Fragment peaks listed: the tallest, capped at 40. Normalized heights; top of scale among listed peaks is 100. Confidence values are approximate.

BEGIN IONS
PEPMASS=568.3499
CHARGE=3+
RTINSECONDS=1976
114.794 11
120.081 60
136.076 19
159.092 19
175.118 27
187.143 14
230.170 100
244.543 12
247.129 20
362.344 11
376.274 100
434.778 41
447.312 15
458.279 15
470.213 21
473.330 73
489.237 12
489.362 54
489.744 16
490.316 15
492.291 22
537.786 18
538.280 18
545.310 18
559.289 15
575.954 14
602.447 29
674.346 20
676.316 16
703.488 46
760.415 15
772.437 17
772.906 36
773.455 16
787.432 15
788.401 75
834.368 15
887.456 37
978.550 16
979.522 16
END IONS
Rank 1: [+229.1629]-DLSENVITLLK[+229.1629]
Confidence in the match: high, 99%
Molecular formula: C71[13C]8H137N15[15N]2O23 | Explained intensity: 44% | Bonds covered: 9 of 10 | Protein: TBC domain-containing protein kinase-like protein (TBCK, Q5F361) | Residues: 241-251 | Order taken from the database: D1-L2
Peak identities: whole tag at 230.170, y1 at 376.274, b5 at 788.401, y2 at 489.362, y4 at 703.488, b6 at 887.456, y3 at 602.447, b4 at 674.346, b3 at 545.310, b2 at 458.279

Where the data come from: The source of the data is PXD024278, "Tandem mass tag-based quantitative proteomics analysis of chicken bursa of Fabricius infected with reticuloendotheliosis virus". The sample was prepared from Gallus gallus. The protein sample was treated with trypsin for digestion. Recorded with HCD fragmentation (instrument: Q Exactive Plus).